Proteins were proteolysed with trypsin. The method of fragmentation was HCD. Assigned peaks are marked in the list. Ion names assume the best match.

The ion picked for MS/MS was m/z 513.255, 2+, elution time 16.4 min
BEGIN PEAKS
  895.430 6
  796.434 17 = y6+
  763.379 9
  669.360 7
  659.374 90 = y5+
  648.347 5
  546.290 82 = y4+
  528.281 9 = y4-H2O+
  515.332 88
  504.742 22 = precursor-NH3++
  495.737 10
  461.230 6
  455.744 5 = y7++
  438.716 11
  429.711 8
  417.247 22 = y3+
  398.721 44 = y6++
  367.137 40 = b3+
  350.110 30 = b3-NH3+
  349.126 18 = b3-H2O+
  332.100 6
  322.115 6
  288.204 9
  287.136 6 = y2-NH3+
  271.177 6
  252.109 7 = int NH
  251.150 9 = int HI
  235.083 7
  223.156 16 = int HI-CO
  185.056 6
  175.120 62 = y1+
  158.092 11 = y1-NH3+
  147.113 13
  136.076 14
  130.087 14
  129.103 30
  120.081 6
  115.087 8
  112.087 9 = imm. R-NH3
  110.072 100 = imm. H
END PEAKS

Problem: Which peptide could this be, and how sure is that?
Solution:
- DNHIELER (prob. 0.99)